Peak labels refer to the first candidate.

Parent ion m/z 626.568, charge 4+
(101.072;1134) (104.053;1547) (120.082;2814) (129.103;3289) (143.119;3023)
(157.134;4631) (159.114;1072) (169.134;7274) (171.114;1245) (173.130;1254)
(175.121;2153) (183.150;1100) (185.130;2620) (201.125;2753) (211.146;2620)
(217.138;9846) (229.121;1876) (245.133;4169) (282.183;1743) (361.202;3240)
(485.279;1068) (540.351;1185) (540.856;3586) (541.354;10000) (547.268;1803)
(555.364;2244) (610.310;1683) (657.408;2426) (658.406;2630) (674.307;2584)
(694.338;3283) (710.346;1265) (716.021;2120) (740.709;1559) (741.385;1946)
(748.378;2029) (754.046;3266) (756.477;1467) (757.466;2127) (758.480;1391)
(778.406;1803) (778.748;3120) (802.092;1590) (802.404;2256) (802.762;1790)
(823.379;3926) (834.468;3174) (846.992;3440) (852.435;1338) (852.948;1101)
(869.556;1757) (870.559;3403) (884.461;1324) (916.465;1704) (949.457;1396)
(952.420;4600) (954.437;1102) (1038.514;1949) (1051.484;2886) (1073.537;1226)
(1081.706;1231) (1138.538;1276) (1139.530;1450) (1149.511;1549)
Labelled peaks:
immonium Q 101.072
immonium M 104.053
immonium F 120.082
y1 175.121
a2 217.138
b2 245.133
y5-64 610.310
y5 674.307
y18^3 716.021
y15-64^2 884.461
y15^2 916.465
y18^2 1073.537
y9 1149.511
Best hit: IMLANEEAQKIIAEFQSM[Oxidation]QHR [probable, 90%]
Modifications: oxidation on M18; Molecular formula: C107H175N31O34S2; Theoretical neutral mass: 2502.2359 Da; Backbone bonds with an ion: 6 of 20; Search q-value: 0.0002; Source protein: Control of competence regulator ComK, YlbF/YmcA (DEACI_2602, A0A8S0WZF5); Residues: 34-54; Species: Acididesulfobacillus acetoxydans
Likely interfering peptide: LSVEEFADWR, charge 2, m/z 626.31; its peaks: b2 201.125, y2 361.202, y4 547.268, y5 694.338, y6 823.379, y7 952.420, y8 1051.484

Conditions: The sample was prepared from Acididesulfobacillus acetoxydans. Conditions of this sample: strain: DSM 29876; material: cells; medium: anoxic basal medium with glycerol and yeast extract; time: mid-exponential phase; treatment: nitrate as electron acceptor (20 mM nitrate). The protease used was trypsin. Fragment spectra were generated by HCD and measured on Orbitrap Exploris 480.